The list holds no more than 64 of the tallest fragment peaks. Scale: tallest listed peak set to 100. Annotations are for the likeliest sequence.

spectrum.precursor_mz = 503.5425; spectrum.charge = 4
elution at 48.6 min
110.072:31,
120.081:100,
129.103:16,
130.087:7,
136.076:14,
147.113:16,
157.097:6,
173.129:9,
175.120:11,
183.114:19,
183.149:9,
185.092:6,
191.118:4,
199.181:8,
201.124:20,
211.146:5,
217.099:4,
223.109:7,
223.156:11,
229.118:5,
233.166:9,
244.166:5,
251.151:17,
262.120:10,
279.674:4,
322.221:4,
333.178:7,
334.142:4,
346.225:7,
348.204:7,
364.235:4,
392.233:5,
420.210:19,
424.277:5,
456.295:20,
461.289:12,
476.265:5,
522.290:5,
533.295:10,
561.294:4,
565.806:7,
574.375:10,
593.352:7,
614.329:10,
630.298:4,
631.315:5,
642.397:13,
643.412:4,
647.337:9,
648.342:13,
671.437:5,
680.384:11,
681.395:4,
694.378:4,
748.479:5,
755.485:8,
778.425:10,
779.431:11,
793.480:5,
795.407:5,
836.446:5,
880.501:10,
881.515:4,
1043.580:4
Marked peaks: y1+ = 175.12 | y4+ = 456.30 | y5+ = 593.35 | y6+ = 680.38 | y7+ = 793.48 | y8+ = 880.50 | y9+ = 1043.58 | y9++ = 522.29 | y10++ = 565.81 | y11++ = 614.33 | b2+ = 211.15 | b4+ = 461.29 | b5+ = 574.38 | b6+ = 671.44 | b14++ = 778.43 | a2+ = 183.15 | int PIH = 348.20 | int IHL = 364.24 | imm(H) = 110.07 | imm(Y) = 136.08
Best match: IPIHLPLPSYSLSHPIAR
P(correct): 99%
Other possibilities: none found
Modified residues: none
Formula: C95H151N25O23
Share of listed intensity explained: 30%
Precursor neutral mass: 2010.141 Da
Residues the ladder does not order: I1-P2, I3-H4, P15-A17

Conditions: The proteins underwent trypsin digestion. Note that fragmentation was by HCD.